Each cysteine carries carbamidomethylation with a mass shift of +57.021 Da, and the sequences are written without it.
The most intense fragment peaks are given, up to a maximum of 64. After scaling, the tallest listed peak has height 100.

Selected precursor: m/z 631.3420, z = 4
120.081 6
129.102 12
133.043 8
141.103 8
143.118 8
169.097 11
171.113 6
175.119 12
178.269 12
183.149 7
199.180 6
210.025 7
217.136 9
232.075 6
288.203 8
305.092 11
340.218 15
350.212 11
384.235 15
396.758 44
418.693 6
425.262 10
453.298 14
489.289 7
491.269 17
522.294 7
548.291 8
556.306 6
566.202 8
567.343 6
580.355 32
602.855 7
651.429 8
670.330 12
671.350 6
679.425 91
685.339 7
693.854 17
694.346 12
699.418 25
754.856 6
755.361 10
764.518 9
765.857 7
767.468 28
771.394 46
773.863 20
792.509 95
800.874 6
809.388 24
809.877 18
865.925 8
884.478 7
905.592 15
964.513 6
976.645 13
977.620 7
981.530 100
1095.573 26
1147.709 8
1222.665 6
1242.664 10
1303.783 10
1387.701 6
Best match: NRIPVVLLACGSFNPITNMHLR, very strong
Formula: C111H184N34O29S2; Theoretical neutral mass: 2521.3410 Da; Bonds covered: 15 of 21; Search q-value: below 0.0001; Order taken from the database: N1-I3, P4-V5, G11-F13, T17-N18
Annotation: 120.081 is F immonium, 133.043 is C(cam) immonium, 175.119 is y1, 232.075 is int(AC), 288.203 is y2, 305.092 is int(CGS), 340.218 is b6^2, 384.235 is b3, 396.758 is b7^2, 425.262 is y3, 453.298 is b8^2, 491.269 is y8^2, 548.291 is y9^2, 556.306 is y4, 580.355 is b5, 651.429 is a6, 679.425 is b6, 685.339 is y12-NH3^2, 693.854 is y12^2, 764.518 is a7, 771.394 is y6, 773.863 is y13^2, 792.509 is b7, 800.874 is y14-NH3^2, 809.388 is y14^2, 865.925 is y15^2, 884.478 is y7, 905.592 is b8, 964.513 is y8-NH3, 976.645 is b9, 981.530 is y8, 1095.573 is y9

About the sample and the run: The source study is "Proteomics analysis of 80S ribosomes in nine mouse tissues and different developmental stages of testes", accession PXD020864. The sample is from Mus musculus. Conditions of this sample: material: kidney; time: adult; extract: 80S ribosome (monosome) proteins. Proteolysis was carried out with trypsin. Mass spectrometer Orbitrap Fusion Lumos, fragmentation HCD.